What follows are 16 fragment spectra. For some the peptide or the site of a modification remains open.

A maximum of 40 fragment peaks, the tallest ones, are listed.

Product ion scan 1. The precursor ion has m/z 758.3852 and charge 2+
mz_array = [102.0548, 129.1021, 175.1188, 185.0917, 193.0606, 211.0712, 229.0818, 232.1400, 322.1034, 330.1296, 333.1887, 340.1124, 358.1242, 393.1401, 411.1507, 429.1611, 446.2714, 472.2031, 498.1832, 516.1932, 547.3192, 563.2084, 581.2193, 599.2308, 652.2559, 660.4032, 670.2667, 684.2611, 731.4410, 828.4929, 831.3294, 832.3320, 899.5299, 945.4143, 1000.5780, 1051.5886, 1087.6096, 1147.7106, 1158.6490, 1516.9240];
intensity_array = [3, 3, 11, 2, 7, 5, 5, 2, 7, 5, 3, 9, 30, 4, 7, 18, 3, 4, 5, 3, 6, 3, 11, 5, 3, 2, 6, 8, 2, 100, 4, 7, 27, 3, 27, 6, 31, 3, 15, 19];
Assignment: (ac)-EGEASTAPALTLTGR, likely
Precursor neutral mass: 1514.756 Da
What each peak is: y8 828.4929, y11 1087.6096, b3 358.1242, y9 899.5299, y10 1000.5780, b4 429.1611, y12 1158.6490, y1 175.1188, b3-H2O 340.1124, b4-H2O 411.1507, b7-H2O 670.2667, y5 547.3192, b2 229.0818, b2-H2O 211.0712, b5-H2O 498.1832, b6-H2O 599.2308, a3 330.1296, y4 446.2714, b5 516.1932, immonium E 102.0548, y3 333.1887, y6 660.4032, y7 731.4410, y2 232.1400

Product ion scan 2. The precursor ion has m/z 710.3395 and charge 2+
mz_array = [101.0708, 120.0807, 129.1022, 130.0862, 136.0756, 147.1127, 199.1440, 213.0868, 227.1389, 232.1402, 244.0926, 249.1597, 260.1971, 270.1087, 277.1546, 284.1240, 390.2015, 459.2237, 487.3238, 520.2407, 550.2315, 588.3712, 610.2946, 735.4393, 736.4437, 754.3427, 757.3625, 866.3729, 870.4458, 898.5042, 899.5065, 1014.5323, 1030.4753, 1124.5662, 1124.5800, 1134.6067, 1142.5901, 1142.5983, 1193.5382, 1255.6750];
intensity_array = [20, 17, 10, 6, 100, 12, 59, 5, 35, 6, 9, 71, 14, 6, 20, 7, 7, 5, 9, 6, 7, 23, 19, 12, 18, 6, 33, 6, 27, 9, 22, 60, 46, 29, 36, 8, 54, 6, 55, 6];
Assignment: (+26)-SLYC(cam)LFSQYGR, likely
Precursor neutral mass: 1418.664 Da
What each peak is: immonium Y 136.0756, int(LY-CO) 249.1597, a2 199.1440, y9 1193.5382, y8 1030.4753, b2 227.1389, y6 757.3625, y7 870.4458, immonium Q 101.0708, int(LY) 277.1546, y5 610.2946, immonium F 120.0807, b3 390.2015, b4 550.2315, y2 232.1402

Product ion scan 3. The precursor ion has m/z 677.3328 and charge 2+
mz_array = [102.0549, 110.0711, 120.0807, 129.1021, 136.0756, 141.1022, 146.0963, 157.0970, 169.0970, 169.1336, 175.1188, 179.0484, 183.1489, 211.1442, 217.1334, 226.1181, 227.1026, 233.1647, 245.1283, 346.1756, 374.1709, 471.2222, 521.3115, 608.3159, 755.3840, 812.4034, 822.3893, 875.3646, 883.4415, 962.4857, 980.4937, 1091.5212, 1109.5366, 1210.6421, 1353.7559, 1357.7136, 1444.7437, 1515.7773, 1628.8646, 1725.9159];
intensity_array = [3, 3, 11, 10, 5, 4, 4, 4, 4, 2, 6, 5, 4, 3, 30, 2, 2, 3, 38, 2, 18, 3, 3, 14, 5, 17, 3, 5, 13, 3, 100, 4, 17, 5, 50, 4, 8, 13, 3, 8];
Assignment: (+26)-FAEPAGFGTFAGR, likely
Precursor neutral mass: 1352.651 Da
What each peak is: y10 980.4937, b2 245.1283, a2 217.1334, b3 374.1709, y11 1109.5366, y8 812.4034, y6 608.3159, y9 883.4415, immonium F 120.0807, y1 175.1188, y7 755.3840, int(PA) 169.0970, y11-H2O 1091.5212, int(PA-CO) 141.1022, a1 146.0963, immonium E 102.0549, b4 471.2222, y10-H2O 962.4857, int(EP) 227.1026, int(PAG) 226.1181, a3 346.1756

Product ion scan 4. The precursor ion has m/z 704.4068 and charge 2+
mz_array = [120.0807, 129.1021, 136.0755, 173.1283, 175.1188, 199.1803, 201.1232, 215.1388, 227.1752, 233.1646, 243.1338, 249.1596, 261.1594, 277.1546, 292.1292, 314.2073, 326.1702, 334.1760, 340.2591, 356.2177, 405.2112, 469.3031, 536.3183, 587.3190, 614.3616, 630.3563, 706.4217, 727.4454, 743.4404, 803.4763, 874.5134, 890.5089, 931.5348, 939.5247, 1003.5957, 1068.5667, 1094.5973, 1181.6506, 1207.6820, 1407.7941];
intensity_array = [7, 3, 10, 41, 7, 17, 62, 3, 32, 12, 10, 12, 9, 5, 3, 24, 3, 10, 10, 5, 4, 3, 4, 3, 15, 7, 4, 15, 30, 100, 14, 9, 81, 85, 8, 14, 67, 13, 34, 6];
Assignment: LLLEPDLPIQTR, very likely
Calculated monoisotopic mass: 1406.8133 Da
Bond coverage: 6 of 11
Precursor neutral mass: 1406.799 Da
What each peak is: y8 939.5247, b2 227.1752, a2 199.1803, y6 727.4454, y5 614.3616, y9 1068.5667, y10 1181.6506, b3 340.2591, y1 175.1188, int(LLE) 356.2177, b4 469.3031, int(PDL) 326.1702

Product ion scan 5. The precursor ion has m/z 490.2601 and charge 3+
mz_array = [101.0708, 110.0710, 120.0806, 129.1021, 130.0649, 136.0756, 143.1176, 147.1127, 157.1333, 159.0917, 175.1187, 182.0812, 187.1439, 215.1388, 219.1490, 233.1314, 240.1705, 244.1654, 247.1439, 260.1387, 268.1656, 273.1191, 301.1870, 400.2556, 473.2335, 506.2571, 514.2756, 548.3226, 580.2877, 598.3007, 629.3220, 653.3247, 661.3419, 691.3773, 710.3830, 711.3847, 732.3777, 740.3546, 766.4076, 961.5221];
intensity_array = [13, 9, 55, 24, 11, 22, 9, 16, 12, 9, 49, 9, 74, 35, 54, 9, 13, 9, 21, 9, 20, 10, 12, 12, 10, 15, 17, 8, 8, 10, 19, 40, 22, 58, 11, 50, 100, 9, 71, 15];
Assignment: LPHYSLQNDVGPK picked at isotope +1, near certain
Calculated monoisotopic mass: 1466.7518 Da
Bond coverage: 7 of 12
Precursor neutral mass: 1467.758 Da (M+1 peak)
What each peak is: b6 711.3847, y1-H2O 129.1021, immonium Y 136.0756, y6 629.3220, y1 147.1127, immonium Q 101.0708, y3 301.1870, y4 400.2556, b5 598.3007, immonium H 110.0710, y2 244.1654, y7-NH3 740.3546, b5-H2O 580.2877

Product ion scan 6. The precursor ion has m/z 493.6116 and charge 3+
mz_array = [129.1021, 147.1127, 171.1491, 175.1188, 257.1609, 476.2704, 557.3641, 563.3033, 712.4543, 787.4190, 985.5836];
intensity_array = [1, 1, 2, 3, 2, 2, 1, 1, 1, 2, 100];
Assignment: (ac)-LKHPDLAVDVTTK, long shot
Precursor neutral mass: 1477.813 Da
What each peak is: y5 563.3033, y1-H2O 129.1021, y1 147.1127

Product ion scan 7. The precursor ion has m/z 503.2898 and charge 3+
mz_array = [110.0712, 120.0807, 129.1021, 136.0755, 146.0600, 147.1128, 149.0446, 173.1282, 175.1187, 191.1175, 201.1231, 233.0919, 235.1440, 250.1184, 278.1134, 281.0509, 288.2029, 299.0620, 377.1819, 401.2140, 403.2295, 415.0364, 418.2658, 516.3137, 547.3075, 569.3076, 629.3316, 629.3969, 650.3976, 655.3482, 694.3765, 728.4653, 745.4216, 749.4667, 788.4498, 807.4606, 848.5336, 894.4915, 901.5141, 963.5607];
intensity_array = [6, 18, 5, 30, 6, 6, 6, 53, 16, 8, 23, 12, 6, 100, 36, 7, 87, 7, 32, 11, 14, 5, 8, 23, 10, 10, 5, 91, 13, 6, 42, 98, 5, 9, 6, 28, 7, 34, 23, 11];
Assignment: FVVRAFSVLDGIGK, toss-up
Precursor neutral mass: 1506.848 Da
What each peak is: b7 807.4606, immonium F 120.0807, y8 788.4498, y1 147.1128, y1-H2O 129.1021

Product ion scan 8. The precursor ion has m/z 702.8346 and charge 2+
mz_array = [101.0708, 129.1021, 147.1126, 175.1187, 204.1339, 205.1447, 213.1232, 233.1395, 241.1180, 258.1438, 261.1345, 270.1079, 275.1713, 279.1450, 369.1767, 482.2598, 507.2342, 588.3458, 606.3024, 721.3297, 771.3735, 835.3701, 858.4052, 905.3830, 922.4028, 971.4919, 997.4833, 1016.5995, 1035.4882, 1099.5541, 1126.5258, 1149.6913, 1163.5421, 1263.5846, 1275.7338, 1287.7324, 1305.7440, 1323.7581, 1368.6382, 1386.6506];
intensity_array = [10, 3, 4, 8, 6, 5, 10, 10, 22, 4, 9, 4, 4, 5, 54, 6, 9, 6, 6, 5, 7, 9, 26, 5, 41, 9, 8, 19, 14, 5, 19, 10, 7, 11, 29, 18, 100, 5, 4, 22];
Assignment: (ac)-VHETYDTELAGK, toss-up
Precursor neutral mass: 1403.655 Da
What each peak is: y10 1126.5258, y11 1263.5846, b2-H2O 261.1345, y9 997.4833, y2 204.1339, b2 279.1450, y3 275.1713, y3-NH3 258.1438, y1 147.1126, y1-H2O 129.1021

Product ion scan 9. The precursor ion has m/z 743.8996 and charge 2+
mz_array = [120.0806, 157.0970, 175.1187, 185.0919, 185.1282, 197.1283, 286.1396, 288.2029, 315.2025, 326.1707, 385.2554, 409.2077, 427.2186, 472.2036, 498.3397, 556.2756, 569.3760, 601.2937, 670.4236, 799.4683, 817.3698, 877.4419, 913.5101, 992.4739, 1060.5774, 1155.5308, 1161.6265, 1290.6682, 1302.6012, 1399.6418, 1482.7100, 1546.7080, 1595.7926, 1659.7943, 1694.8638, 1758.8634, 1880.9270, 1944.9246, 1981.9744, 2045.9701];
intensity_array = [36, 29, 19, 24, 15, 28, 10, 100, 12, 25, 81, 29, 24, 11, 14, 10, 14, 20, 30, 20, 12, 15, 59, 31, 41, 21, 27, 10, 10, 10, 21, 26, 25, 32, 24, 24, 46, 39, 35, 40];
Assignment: (+26)-LGETFNETAIPLR, very likely
Calculated monoisotopic mass: 1485.7827 Da
Bond coverage: 11 of 12
Source protein: Splicing factor 3B subunit 3 (LOC107780494, A0A1S3YWU5)
Precursor neutral mass: 1485.785 Da
What each peak is: y2 288.2029, y3 385.2554, y8 913.5101, y9 1060.5774, immonium F 120.0806, y6 670.4236, b4-H2O 409.2077, b2 197.1283, y10 1161.6265, b3 326.1707, b4 427.2186, y7 799.4683, y1 175.1187, int(AI) 185.1282, y5 569.3760, y4 498.3397, b7 817.3698, y11 1290.6682, b5-H2O 556.2756

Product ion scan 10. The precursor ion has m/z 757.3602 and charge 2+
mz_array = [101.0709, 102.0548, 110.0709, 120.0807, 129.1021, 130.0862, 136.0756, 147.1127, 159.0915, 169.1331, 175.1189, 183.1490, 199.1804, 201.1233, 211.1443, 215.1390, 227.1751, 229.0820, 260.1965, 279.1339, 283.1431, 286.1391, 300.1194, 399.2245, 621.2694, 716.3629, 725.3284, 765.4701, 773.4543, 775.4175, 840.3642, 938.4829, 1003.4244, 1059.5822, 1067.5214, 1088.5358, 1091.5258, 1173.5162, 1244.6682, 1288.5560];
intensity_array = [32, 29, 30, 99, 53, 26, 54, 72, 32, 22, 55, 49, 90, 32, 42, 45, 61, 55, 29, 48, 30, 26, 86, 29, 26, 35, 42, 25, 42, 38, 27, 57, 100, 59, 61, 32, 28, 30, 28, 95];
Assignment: (ac)-ADAFEYADTVLEK, likely
Precursor neutral mass: 1512.706 Da
What each peak is: immonium F 120.0807, b3 300.1194, y1 147.1127, y9 1067.5214, y8 938.4829, b2 229.0820, immonium Y 136.0756, y1-H2O 129.1021, y7 775.4175, immonium E 102.0548, y1-NH3 130.0862

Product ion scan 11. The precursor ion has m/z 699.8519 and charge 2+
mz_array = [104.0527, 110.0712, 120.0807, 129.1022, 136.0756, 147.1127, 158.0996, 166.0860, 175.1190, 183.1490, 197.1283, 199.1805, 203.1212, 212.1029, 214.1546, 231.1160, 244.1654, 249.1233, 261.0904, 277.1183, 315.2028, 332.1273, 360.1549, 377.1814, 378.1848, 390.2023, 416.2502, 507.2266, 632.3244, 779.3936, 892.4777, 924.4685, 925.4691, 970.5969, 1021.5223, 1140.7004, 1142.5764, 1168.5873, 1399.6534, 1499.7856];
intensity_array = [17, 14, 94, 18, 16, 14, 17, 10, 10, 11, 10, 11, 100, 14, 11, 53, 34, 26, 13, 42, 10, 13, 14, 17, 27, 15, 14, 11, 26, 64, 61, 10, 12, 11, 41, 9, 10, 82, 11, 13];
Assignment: MVFELFTDTAPK, likely
Precursor neutral mass: 1397.689 Da
What each peak is: a2 203.1212, immonium F 120.0807, y10 1168.5873, y7 779.3936, y8 892.4777, b2 231.1160, int(FE) 277.1183, y9 1021.5223, y2 244.1654, b3 378.1848, int(FT) 249.1233, y6 632.3244, y1-H2O 129.1022, immonium M 104.0527, y7++ 390.2023, y4 416.2502, y1 147.1127, b4 507.2266, y3 315.2028

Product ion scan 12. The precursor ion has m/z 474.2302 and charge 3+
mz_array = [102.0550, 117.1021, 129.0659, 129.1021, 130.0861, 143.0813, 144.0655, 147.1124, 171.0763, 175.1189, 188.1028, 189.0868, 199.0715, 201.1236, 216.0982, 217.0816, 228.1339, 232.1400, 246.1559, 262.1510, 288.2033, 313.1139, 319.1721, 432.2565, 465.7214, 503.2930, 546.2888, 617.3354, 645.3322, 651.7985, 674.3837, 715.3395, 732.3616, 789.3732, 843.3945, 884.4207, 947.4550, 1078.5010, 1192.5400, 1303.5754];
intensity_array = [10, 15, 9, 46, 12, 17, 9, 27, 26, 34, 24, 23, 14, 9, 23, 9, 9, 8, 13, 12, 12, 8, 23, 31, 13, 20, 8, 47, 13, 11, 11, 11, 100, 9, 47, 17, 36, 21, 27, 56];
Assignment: VQNSDSDKEELR picked at isotope +1, near certain
Calculated monoisotopic mass: 1418.6638 Da
Bond coverage: 6 of 11
Precursor neutral mass: 1419.669 Da (M+1 peak)
What each peak is: y11-NH3 1303.5754, y1 175.1189, y10 1192.5400, y9 1078.5010, y2 288.2033, y11-H2O++ 651.7985, y5 674.3837, immonium E 102.0550, b2 228.1339, y4 546.2888

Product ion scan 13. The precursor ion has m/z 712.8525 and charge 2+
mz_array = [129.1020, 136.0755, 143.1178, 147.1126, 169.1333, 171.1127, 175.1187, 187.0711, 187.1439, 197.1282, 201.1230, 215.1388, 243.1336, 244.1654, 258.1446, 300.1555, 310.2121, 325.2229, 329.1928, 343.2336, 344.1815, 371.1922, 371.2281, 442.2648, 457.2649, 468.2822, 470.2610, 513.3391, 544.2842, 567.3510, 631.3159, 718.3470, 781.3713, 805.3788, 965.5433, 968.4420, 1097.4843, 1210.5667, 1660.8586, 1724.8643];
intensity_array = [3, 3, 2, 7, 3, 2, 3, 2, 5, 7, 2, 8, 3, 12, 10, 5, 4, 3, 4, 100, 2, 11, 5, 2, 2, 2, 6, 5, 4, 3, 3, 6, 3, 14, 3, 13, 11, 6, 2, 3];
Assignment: ITIEYSSSGSAPGR, likely
Precursor neutral mass: 1423.690 Da
What each peak is: y9 805.3788, y10 968.4420, y11 1097.4843, b2 215.1388, b2-H2O 197.1282, y8 718.3470, y12 1210.5667, a2 187.1439, y3 329.1928, b3-H2O 310.2121, y6 544.2842, y7 631.3159, immonium Y 136.0755, y1 175.1187, b4 457.2649, int(TIE) 344.1815

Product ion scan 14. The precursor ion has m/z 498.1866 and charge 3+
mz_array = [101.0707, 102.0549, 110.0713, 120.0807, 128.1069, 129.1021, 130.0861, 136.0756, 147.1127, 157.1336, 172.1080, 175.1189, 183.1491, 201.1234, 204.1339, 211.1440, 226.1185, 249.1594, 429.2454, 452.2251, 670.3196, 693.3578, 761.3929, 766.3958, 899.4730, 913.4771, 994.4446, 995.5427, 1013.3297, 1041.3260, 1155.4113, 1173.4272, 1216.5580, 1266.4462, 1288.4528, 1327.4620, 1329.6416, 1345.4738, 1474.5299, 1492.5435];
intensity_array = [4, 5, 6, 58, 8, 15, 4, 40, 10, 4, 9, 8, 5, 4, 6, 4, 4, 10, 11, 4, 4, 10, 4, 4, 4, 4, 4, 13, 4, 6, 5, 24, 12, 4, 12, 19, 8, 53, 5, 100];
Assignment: none found
Precursor neutral mass: 1491.538 Da

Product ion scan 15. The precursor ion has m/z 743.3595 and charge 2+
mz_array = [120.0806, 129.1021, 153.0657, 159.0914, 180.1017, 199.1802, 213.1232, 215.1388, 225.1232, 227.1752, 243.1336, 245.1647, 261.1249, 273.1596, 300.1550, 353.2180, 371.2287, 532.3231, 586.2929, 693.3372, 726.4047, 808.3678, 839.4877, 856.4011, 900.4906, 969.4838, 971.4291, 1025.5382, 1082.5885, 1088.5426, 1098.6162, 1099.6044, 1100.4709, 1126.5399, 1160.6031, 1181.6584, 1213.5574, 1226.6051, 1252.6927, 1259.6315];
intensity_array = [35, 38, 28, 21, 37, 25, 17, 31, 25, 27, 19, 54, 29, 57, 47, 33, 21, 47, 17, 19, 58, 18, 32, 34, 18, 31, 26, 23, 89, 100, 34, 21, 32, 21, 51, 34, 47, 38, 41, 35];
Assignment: (+26)-VFLEYADVDSSSK, long shot
Precursor neutral mass: 1484.704 Da
What each peak is: b2 273.1596, a2 245.1647, y11 1213.5574, y1-H2O 129.1021, immonium F 120.0806, y10 1100.4709, y9 971.4291, y8 808.3678

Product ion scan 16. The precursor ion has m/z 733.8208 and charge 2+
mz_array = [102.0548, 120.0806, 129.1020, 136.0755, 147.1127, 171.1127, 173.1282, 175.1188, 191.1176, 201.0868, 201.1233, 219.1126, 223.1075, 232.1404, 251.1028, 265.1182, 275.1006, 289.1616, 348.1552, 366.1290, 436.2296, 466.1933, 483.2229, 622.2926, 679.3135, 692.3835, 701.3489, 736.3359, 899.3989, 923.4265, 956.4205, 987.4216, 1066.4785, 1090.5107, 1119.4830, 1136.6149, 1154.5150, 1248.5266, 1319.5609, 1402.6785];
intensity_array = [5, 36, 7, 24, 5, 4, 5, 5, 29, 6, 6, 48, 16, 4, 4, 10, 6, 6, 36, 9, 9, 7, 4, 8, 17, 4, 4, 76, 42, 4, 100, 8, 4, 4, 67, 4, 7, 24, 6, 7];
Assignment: no peptide assigned
Precursor neutral mass: 1465.627 Da

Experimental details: Sample: Nicotiana benthamiana. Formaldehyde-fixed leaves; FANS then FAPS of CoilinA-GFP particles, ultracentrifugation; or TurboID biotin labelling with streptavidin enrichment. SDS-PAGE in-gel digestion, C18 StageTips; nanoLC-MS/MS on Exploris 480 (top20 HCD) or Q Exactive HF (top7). The proteins were cleaved with trypsin. Where isotope peaks gave a fragment's charge, it was converted to its singly charged m/z.